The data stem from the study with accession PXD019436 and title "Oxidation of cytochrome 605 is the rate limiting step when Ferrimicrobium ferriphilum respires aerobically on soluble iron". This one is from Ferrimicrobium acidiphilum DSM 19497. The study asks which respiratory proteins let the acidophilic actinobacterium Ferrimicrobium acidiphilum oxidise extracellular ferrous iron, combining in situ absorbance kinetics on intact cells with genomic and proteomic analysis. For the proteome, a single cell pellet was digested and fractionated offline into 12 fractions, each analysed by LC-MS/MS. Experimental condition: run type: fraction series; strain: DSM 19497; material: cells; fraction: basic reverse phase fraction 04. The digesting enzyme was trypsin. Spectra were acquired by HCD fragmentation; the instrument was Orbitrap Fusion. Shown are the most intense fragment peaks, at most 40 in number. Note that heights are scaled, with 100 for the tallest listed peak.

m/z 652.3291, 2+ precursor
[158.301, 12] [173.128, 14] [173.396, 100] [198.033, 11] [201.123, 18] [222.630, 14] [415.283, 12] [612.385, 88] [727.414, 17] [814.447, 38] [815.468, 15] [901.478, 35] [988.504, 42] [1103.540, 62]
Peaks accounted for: 612.385 y6 | 727.414 y7 +D | 814.447 y8 +S | 901.478 y9 +S | 988.504 y10 +S | 1103.540 y11 +D | 201.123 b2 +VT | 173.128 a2
Suggested sequence: VTDSSSDPVAAVR
ID confidence: very high, 99%
Not ruled out: none in contention
Error: +1.6 ppm; Backbone bonds with an ion: 6 of 12; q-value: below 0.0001; Taxon: Ferrimicrobium acidiphilum; Peptide ends: one end was not made by the enzyme; Order taken from the database: V1-T2, P8-R13